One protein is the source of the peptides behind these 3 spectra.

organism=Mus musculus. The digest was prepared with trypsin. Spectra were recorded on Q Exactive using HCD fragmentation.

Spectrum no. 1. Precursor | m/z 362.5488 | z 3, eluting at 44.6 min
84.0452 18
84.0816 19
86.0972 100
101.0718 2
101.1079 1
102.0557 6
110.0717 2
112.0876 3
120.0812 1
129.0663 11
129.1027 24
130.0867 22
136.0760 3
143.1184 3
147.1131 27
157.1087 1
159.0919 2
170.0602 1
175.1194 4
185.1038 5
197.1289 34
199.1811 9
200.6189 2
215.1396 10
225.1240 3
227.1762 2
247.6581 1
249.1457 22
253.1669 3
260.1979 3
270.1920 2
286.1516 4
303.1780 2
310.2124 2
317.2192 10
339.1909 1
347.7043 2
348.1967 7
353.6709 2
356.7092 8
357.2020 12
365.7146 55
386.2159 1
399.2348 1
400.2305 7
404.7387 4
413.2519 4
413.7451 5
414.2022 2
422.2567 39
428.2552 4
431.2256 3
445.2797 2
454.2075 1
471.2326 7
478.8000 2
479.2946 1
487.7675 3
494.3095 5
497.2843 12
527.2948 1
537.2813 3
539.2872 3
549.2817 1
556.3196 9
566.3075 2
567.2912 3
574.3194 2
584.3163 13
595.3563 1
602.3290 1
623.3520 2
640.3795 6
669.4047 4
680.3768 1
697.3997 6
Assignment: EIIREQGLK (99%)
Peak assignments: 86.0972 (imm L/I), 365.7146 (y6 2+), 422.2567 (y7 2+), 147.1131 (y1), 129.1027 (y1-H2O), 130.0867 (y1-NH3), 84.0816 (imm K-NH3), 84.0452 (imm E-H2O), 357.2020 (y6-NH3 2+), 317.2192 (y3), 215.1396 (a2), 199.1811 (int(II-CO)), 356.7092 (y6-H2O 2+), 471.2326 (int(REQG)), 102.0557 (a1), 413.7451 (y7-NH3 2+), 494.3095 (b4-H2O), 286.1516 (int(RE)), 413.2519 (y7-H2O 2+), 428.2552 (y4-NH3), 225.1240 (b2-H2O), 112.0876 (imm R-NH3), 260.1979 (y2), 574.3194 (y5), 478.8000 (y8 2+), 623.3520 (b5-H2O), 227.1762 (int(II)), 445.2797 (y4), 101.0718 (imm Q), 270.1920 (int(IR)), 247.6581 (b4-H2O 2+), 527.2948 (int(IREQ)), 399.2348 (int(IRE)), 101.1079 (imm K)

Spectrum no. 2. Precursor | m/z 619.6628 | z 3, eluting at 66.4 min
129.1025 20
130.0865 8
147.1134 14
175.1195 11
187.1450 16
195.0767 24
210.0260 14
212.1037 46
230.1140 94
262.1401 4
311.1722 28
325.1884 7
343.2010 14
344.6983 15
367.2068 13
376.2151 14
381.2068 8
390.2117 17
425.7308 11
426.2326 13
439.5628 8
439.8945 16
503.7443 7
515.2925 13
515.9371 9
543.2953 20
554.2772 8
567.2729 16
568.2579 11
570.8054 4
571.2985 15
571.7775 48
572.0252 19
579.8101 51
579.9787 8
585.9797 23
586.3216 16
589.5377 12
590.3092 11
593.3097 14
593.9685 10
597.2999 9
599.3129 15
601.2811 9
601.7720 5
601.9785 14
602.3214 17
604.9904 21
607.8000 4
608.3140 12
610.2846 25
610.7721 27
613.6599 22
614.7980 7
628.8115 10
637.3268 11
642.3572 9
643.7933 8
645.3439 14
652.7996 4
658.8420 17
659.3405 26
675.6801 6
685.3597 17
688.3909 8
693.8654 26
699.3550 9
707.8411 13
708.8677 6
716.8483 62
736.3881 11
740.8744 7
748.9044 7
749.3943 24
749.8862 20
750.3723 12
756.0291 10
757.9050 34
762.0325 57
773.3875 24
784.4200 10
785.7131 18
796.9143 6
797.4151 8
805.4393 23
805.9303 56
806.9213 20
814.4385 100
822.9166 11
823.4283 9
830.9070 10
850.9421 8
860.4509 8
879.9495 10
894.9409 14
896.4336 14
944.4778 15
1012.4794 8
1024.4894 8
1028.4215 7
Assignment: TQLQLDERANPPRYR (99%)
Peak assignments: 814.4385 (y13 2+), 230.1140 (b2), 805.9303 (y13-NH3 2+), 579.8101 (y9 2+), 212.1037 (b2-H2O), 757.9050 (y12 2+), 693.8654 (y11 2+), 749.3943 (y12-NH3 2+), 805.4393 (y13-H2O 2+), 585.9797 (y14 3+), 613.6599 (parent-H2O 3+), 543.2953 (y13 3+), 685.3597 (y11-NH3 2+), 571.2985 (y9-NH3 2+), 344.6983 (y5 2+), 343.2010 (b3), 515.2925 (y8 2+), 175.1195 (y1), 637.3268 (y10 2+), 628.8115 (y10-NH3 2+), 688.3909 (y5), 325.1884 (b3-H2O), 570.8054 (y9-H2O 2+)

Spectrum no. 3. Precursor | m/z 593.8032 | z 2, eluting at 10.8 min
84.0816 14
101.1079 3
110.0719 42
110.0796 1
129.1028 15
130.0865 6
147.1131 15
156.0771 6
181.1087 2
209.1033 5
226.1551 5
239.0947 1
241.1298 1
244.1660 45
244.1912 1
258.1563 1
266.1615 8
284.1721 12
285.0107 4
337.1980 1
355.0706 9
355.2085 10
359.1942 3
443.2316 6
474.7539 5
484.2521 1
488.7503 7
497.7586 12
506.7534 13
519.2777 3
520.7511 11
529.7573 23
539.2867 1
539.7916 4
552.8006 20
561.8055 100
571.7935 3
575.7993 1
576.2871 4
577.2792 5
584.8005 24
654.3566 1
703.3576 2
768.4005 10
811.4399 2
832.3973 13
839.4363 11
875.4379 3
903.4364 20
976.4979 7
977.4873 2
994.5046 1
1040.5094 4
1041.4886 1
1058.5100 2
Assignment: TRM[+15.9949]QGLEAHK (99%)
Peak assignments: 561.8055 (parent-CH4SO 2+), 110.0719 (imm H), 584.8005 (parent-H2O 2+), 903.4364 (b8), 147.1131 (y1), 129.1028 (y1-H2O), 84.0816 (imm K-NH3), 832.3973 (b7), 284.1721 (y2), 839.4363 (b8-CH4SO), 520.7511 (b9 2+), 355.2085 (y3), 768.4005 (b7-CH4SO), 266.1615 (y2-H2O), 976.4979 (b9-CH4SO), 130.0865 (y1-NH3), 875.4379 (a8), 101.1079 (imm K), 703.3576 (b6), 654.3566 (y6), 337.1980 (y3-H2O), 258.1563 (b2), 241.1298 (b2-NH3), 484.2521 (y4)

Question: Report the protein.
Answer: Tricarboxylate transport protein, mitochondrial (Slc25a1, Q8JZU2).

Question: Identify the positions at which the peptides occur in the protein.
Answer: TQLQLDERANPPRYR (51-65), EIIREQGLK (170-178), TRMQGLEAHK (246-255).

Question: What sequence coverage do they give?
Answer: Sequence coverage is 11% (34 of 311 residues).